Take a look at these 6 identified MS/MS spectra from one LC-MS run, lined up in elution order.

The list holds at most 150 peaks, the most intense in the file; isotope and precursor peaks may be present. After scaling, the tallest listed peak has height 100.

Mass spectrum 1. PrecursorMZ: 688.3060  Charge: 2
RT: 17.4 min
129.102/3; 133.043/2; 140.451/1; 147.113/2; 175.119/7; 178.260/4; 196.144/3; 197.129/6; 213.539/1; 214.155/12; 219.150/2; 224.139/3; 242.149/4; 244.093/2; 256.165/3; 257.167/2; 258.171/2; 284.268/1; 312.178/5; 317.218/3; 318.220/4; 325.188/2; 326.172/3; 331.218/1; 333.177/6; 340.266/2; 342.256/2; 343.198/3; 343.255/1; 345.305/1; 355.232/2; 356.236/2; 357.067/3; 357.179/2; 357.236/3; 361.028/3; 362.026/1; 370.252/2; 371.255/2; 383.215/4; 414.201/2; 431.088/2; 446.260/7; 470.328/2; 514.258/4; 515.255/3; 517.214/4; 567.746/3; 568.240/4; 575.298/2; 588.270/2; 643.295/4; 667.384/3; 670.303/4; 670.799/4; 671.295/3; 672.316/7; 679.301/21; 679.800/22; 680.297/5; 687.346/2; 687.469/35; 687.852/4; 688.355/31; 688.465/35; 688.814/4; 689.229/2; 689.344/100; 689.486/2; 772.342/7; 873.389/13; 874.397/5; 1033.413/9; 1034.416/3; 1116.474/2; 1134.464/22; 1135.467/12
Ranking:
1. QLTC[Carbamidomethyl]TEEMAHR | 99%
Identified fragments: 133.04 is immonium C(cam) | 175.12 is y(1) | 214.16 is a(2) | 224.14 is b(2)-H2O | 242.15 is b(2) | 312.18 is y(2) | 325.19 is b(3)-H2O | 326.17 is b(3)-NH3 | 343.20 is b(3) | 383.22 is y(3) | 514.26 is y(4) | 517.21 is y(8)++ | 643.30 is y(5) | 679.30 is parent-H2O++ | 679.80 is parent-NH3++ | 680.30 is parent-NH3++ M+1 | 772.34 is y(6) | 873.39 is y(7) | 874.40 is y(7) M+1 | 1033.41 is y(8) | 1034.42 is y(8) M+1 | 1134.46 is y(9) | 1135.47 is y(9) M+1

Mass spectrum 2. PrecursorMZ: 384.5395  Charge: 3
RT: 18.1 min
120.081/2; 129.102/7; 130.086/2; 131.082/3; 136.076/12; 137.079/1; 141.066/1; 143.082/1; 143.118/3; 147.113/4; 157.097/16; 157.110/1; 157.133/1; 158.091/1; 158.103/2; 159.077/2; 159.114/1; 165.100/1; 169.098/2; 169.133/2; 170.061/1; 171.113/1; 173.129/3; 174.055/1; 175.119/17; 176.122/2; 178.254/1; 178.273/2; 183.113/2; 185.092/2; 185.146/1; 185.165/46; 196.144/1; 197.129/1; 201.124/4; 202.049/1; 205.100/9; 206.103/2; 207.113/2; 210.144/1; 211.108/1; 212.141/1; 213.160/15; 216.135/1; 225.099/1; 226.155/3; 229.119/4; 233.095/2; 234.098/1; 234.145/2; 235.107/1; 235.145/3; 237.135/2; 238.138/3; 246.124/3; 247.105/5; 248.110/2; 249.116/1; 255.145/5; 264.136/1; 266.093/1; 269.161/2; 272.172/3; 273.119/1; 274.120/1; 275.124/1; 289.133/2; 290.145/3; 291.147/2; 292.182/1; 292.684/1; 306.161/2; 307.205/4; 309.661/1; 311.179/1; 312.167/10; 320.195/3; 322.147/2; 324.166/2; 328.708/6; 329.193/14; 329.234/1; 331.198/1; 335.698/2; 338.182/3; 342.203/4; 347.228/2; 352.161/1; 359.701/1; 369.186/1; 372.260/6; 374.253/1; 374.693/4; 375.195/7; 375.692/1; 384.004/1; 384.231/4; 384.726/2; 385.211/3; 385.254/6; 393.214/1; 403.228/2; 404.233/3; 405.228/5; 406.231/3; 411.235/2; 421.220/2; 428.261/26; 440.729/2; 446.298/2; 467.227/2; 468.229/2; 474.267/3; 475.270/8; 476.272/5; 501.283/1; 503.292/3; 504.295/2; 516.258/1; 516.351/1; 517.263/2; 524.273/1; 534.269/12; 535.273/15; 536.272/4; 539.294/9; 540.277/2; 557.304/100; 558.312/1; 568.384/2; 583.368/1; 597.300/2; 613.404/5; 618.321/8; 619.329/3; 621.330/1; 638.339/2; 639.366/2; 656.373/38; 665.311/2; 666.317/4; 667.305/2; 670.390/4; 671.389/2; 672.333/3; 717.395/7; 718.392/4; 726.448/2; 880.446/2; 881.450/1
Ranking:
1. LSAYVDEAKR | 90%
Identified fragments: 136.08 is immonium Y | 137.08 is immonium Y M+1 | 157.11 is y(1)-H2O | 158.09 is y(1)-NH3 | 173.13 is a(2) | 175.12 is y(1) | 176.12 is y(1) M+1 | 183.11 is b(2)-H2O | 201.12 is b(2) | 309.66 is y(5)++ | 374.25 is y(3) | 440.73 is y(7)++ | 503.29 is y(4) | 504.30 is y(4) M+1 | 618.32 is y(5) | 619.33 is y(5) M+1 | 717.40 is y(6) | 718.39 is y(6) M+1 | 880.45 is y(7) | 881.45 is y(7) M+1

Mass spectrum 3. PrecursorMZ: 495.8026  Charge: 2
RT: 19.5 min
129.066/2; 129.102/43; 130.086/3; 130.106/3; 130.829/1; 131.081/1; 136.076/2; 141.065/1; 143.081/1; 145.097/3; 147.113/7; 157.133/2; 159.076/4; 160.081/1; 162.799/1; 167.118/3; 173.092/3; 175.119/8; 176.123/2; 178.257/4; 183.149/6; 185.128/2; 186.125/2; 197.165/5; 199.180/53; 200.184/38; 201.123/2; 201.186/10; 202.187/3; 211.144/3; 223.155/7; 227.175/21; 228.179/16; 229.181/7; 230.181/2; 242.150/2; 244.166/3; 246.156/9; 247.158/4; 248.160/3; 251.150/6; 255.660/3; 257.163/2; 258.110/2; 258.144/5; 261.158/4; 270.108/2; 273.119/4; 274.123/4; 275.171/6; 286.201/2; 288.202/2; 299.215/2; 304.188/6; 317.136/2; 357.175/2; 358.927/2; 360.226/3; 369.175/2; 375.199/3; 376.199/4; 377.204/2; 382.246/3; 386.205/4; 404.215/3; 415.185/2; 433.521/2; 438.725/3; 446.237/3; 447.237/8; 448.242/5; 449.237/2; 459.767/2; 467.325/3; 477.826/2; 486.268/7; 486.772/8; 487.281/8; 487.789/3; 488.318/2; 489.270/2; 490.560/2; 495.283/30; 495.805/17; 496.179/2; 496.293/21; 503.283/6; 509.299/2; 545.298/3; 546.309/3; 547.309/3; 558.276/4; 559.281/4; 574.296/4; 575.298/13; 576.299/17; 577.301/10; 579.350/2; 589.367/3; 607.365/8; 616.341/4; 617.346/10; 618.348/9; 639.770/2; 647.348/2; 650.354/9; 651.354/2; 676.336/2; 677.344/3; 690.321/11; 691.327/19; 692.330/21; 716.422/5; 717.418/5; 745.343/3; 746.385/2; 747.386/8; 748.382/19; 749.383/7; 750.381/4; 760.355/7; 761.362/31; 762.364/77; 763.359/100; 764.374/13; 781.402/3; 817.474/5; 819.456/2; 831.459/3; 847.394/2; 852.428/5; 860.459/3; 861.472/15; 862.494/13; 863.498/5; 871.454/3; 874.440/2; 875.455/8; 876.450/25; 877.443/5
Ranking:
1. KVLFVEQK | 90%
Identified fragments: 129.10 is y(1)-H2O | 130.09 is y(1)-NH3 | 130.11 is y(1)-H2O M+1 | 147.11 is y(1) | 211.14 is b(2)-NH3 | 257.16 is y(2)-H2O | 258.14 is y(2)-NH3 | 275.17 is y(2) | 386.21 is y(3)-H2O | 404.22 is y(3) | 487.28 is parent-NH3++ | 488.32 is b(4) | 495.81 is parent++ | 503.28 is y(4) | 650.35 is y(5) | 651.35 is y(5) M+1 | 716.42 is b(6) | 862.49 is y(7) | 863.50 is y(7) M+1

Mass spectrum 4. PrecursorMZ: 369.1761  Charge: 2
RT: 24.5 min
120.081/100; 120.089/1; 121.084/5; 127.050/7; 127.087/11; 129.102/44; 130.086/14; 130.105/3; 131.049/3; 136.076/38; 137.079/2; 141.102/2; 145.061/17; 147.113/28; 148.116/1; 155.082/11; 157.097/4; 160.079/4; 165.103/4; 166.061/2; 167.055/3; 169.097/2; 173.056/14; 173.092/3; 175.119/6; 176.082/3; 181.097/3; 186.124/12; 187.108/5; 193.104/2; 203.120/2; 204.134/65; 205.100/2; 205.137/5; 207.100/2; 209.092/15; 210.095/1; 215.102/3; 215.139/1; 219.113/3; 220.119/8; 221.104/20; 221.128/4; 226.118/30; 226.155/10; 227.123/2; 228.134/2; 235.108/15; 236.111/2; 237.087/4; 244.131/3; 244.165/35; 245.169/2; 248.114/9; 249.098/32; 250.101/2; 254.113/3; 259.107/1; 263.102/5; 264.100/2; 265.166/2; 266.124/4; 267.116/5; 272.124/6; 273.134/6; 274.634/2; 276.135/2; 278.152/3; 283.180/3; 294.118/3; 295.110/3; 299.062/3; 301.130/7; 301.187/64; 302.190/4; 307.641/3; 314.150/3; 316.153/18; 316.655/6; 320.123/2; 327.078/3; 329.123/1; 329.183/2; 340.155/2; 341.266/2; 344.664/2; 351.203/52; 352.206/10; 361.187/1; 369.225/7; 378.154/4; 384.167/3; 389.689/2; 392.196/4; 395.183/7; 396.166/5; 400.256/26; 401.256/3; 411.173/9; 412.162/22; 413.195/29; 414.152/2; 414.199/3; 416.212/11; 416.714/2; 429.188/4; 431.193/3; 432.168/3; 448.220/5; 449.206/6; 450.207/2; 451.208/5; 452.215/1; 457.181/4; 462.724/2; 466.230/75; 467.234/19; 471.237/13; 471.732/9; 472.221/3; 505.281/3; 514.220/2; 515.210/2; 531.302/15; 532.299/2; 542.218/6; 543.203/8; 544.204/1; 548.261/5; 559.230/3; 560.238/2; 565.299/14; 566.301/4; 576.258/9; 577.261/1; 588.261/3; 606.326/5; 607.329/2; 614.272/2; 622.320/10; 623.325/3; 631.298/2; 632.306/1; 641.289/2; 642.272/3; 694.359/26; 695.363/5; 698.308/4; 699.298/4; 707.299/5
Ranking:
1. DGVDFGK | 99%
Identified fragments: 120.08 is immonium F | 121.08 is immonium F M+1 | 129.10 is y(1)-H2O | 130.09 is y(1)-NH3 | 130.11 is y(1)-H2O M+1 | 145.06 is a(2) | 147.11 is y(1) | 148.12 is y(1) M+1 | 173.06 is b(2) | 186.12 is y(2)-H2O | 187.11 is y(2)-NH3 | 204.13 is y(2) | 205.14 is y(2) M+1 | 244.13 is a(3) | 254.11 is b(3)-H2O | 272.12 is b(3) | 320.12 is internal-DFG | 351.20 is y(3) | 352.21 is y(3) M+1 | 448.22 is y(4)-H2O | 449.21 is y(4)-NH3 | 450.21 is y(4)-NH3 M+1 | 466.23 is y(4) | 467.23 is y(4) M+1 | 565.30 is y(5) | 566.30 is y(5) M+1 | 622.32 is y(6) | 623.33 is y(6) M+1
Likely co-fragmented peptide: FQHYMVGPK [z=3] - 244.17 is y(2) | 276.14 is b(2) | 301.19 is y(3) | 400.26 is y(4) | 413.20 is b(3) | 576.26 is b(4) | 694.36 is y(6) | 707.30 is b(5)

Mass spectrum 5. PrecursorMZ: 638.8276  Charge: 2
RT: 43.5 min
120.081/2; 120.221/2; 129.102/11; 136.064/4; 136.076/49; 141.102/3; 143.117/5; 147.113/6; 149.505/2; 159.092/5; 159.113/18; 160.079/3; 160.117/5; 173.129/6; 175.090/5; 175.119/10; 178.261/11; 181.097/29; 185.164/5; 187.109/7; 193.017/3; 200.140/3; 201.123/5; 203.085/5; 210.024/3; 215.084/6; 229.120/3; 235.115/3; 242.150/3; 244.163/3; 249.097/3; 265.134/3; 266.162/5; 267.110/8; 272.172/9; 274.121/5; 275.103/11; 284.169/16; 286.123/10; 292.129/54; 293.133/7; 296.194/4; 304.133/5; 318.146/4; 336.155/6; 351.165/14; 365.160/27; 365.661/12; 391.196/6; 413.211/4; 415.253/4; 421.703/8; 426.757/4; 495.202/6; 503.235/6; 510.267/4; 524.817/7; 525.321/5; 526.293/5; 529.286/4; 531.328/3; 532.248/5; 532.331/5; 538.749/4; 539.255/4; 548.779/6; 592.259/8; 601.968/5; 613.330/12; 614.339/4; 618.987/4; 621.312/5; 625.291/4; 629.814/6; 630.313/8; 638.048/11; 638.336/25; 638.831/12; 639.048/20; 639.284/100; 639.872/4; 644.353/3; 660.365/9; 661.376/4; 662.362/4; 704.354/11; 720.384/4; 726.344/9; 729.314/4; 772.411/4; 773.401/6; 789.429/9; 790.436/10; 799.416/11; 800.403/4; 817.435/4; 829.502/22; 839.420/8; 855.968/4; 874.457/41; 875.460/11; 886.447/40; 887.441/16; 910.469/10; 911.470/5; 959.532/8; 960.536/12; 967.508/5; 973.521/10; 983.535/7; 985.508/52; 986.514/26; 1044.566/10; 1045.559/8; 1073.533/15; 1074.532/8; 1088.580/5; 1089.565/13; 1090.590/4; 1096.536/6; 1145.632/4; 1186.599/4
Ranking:
1. MTAVGLC[Carbamidomethyl]QVAAR | 90%
Identified fragments: 175.12 is y(1) | 215.08 is b(2)-H2O | 286.12 is b(3)-H2O | 304.13 is b(3) | 629.81 is parent-H2O++ | 630.31 is parent-NH3++ | 638.83 is parent++ | 704.35 is y(6) | 800.40 is y(7)-NH3 | 817.44 is y(7) | 874.46 is y(8) | 875.46 is y(8) M+1 | 973.52 is y(9) | 1044.57 is y(10)

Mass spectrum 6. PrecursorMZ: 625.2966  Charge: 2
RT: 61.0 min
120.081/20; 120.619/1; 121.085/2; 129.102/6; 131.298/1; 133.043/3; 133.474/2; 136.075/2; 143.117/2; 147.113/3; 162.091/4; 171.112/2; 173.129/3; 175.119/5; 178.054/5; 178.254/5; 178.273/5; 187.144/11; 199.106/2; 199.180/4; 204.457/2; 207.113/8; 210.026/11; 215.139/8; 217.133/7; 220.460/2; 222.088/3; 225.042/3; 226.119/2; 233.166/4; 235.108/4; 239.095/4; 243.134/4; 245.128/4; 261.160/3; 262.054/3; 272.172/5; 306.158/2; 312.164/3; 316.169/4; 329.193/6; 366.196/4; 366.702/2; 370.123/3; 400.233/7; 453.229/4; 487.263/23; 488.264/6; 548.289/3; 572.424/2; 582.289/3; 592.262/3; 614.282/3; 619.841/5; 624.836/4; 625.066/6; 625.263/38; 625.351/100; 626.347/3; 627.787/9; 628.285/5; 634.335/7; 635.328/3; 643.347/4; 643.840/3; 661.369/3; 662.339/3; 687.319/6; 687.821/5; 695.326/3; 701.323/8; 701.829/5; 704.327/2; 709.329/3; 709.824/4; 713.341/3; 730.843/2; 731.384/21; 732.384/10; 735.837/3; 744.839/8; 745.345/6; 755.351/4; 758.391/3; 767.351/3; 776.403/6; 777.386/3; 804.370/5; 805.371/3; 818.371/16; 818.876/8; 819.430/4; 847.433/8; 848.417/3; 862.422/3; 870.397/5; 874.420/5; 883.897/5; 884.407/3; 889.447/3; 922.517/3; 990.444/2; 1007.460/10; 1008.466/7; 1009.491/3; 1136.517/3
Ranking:
1. LEC[Carbamidomethyl]ADLLEMR | 90%
Identified fragments: 133.04 is immonium C(cam) | 175.12 is y(1) | 215.14 is a(2) | 243.13 is b(2) | 306.16 is y(2) | 548.29 is y(4) | 643.35 is y(5)-H2O | 661.37 is y(5) | 758.39 is y(6)-H2O | 776.40 is y(6) | 847.43 is y(7) | 990.44 is y(8)-NH3 | 1007.46 is y(8) | 1008.47 is y(8) M+1 | 1136.52 is y(9)

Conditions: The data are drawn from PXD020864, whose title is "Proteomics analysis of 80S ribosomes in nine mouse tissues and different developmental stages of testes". Derived from Mus musculus. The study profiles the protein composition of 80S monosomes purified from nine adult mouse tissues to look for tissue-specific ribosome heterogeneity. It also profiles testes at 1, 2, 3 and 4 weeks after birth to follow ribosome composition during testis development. Sample details: material: kidney; time: adult; extract: 80S ribosome (monosome) proteins. Proteins were cut into peptides with trypsin. These are HCD spectra acquired on Orbitrap Fusion Lumos.